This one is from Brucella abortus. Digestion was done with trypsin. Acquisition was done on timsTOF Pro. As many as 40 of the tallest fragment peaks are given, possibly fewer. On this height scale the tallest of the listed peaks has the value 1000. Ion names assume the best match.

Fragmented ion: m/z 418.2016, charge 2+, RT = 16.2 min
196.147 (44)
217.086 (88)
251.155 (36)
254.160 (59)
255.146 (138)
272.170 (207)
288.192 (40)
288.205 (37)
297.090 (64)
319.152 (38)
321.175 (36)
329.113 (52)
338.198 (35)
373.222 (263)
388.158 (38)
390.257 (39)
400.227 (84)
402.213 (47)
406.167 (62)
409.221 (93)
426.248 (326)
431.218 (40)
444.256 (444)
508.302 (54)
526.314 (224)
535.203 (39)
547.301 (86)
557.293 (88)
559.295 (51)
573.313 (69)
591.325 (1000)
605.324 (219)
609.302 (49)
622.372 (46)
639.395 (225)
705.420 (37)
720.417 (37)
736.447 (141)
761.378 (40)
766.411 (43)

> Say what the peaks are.
mz,ion
272.170,y2+
373.222,y3+
444.256,y4+
591.325,y5+
254.160,y2-H2O+
255.146,y2-NH3+
426.248,y4-H2O+
573.313,y5-H2O+
217.086,a2+

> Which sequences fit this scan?
DEFATPR, secure

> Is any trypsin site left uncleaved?
Zero missed sites.

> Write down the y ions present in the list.
y2, y3, y4 and y5.